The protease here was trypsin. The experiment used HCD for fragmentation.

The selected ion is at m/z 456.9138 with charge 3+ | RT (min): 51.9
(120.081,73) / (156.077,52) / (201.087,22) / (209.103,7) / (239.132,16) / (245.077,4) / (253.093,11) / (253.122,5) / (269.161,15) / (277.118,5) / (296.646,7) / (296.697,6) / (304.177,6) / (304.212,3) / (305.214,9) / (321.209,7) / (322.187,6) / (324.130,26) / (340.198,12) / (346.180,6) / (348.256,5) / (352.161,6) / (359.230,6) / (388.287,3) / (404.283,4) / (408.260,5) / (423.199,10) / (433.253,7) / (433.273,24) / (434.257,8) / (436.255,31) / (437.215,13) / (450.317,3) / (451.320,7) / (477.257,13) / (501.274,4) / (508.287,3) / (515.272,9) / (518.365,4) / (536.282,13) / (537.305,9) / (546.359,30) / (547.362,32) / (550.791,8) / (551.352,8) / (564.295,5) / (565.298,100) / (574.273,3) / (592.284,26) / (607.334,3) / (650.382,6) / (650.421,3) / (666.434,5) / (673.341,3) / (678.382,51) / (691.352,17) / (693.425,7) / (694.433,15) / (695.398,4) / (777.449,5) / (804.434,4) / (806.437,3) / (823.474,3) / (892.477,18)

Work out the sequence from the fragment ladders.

The precursor ion (m/z 456.9138, charge 3+) has a neutral mass of 1367.720 Da.

Stepping through the y ions from the C-terminus, beginning from water plus a proton (19.018):
y1 156.077: +137.059 = H
y2 269.161: +113.084 = L/I
y3 340.198: +71.037 = A
y4 477.257: +137.059 = H
y5 592.284: +115.027 = D
y6 691.352: +99.068 = V
y7 804.434: +113.082 = L/I
End of the y ladder to MH+: 564.29 = a gap that may be E + M, after taking off the terminal +304.21 (this step gives no order)

b ladder, starting at 1.007 for a proton, read from the N-terminus:
b1 436.255: +435.248 = M with the terminal +304.21
b2 565.298: +129.043 = E
b3 678.382: +113.084 = L/I
b4 777.449: +99.067 = V
b5 892.477: +115.028 = D

matched_peptide = (tmtpro)-MEIVDHALH; calculated_mass = 1367.719 Da. The mass differences alone cannot distinguish L from I.

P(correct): 0.99
Marked peaks: 156.077 -> y1; 209.103 -> internal HA; 239.132 -> y4^2+; 253.093 -> internal DH; 269.161 -> y2; 296.646 -> y5^2+; 305.214 -> whole tag; 322.187 -> y3-H2O; 324.130 -> internal DHA; 340.198 -> y3; 346.180 -> y6^2+; 352.161 -> internal VDH; 408.260 -> a1; 423.199 -> internal VDHA; 436.255 -> b1; 437.215 -> internal DHAL; 477.257 -> y4; 515.272 -> b6^2+; 537.305 -> a2; 550.791 -> b7^2+; 565.298 -> b2; 574.273 -> y5-H2O; 592.284 -> y5; 607.334 -> b8^2+; 650.382 -> a3; 673.341 -> y6-H2O; 678.382 -> b3; 691.352 -> y6; 777.449 -> b4; 804.434 -> y7; 892.477 -> b5